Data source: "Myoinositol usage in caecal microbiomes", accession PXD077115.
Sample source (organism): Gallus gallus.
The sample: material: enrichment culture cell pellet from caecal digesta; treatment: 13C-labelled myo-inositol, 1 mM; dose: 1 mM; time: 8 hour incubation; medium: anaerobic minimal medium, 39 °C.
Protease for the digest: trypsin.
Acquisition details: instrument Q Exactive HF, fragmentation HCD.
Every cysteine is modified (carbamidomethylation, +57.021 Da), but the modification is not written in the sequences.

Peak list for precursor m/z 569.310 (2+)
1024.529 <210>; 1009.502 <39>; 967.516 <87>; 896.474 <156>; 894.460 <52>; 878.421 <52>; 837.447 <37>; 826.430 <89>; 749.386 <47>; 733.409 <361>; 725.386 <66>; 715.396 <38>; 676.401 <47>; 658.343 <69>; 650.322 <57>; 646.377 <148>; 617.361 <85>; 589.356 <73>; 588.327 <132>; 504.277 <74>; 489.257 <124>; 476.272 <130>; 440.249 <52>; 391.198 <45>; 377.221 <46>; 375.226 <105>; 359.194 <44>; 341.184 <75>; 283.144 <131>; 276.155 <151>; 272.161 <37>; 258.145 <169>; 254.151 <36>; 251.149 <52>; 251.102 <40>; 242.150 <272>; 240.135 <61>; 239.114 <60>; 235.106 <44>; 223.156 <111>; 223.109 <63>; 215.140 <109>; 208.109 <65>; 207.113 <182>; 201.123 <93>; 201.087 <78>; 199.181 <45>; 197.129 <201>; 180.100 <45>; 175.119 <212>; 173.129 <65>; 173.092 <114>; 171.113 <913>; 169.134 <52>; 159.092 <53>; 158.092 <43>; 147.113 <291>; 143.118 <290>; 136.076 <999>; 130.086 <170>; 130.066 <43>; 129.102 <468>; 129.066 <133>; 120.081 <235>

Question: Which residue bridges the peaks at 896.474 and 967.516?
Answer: Difference 71.042, in line with alanine (A) (residue mass 71.037).

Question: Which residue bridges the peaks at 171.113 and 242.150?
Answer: The gap is 71.037, which matches alanine (A), residue mass 71.037.

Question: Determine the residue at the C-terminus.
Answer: K (lysine).

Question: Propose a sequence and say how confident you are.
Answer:
1) IGAFGREM(ox)LK, probability 0.98

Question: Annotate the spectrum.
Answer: F immonium (120.08), y1-H2O (129.10), y1-NH3 (130.09), a2 (143.12), y1 (147.11), b2 (171.11), b3 (242.15), y6 (749.39), b8 (878.42), y7 (896.47), y8 (967.52), y9 (1024.53)

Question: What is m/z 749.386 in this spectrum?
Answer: You are looking at y6 at m/z 749.386, which corresponds to the last 6 residues (GREMLK), charge 1+.